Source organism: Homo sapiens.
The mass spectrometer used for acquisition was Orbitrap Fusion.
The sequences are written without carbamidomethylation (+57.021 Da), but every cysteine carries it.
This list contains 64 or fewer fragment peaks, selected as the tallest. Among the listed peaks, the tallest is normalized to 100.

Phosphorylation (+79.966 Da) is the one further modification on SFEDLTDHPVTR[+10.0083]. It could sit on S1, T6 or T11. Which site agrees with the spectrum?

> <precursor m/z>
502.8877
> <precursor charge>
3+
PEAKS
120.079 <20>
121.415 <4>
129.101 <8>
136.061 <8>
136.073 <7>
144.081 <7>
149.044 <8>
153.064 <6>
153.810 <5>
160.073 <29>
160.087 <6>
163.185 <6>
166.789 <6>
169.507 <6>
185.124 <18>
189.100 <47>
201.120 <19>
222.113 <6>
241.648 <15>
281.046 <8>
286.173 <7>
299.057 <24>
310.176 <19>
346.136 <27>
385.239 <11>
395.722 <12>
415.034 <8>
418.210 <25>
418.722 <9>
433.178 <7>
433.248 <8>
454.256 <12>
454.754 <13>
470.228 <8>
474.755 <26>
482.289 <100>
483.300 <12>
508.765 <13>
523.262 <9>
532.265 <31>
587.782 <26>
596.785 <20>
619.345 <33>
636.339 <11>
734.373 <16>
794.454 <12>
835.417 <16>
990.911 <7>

The modification resides on S1; written in full, S[+79.9663]FEDLTDHPVTR[+10.0083]. y7²⁺ at 418.210, y8²⁺ at 474.755 and y9²⁺ at 532.265 can be explained by S1 but not by T6. The modification must be on S1, not on T11, to fit y4 at 482.289, y9²⁺ at 532.265 and y5 at 619.345.

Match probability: 99%
Assignments:
y4	482.289
y5	619.345
y9²⁺	532.265
b3-H3PO4	346.136
y8²⁺	474.755
y10-H2O²⁺	587.782
y7²⁺	418.210
Imm-F	120.079
y10²⁺	596.785
y5²⁺	310.176
int VT	201.120
y1	185.124
y6	734.373
y7	835.417
y4²⁺	241.648
y4 iso1	483.300
y3	385.239
y9-H2O²⁺	523.262
y2	286.173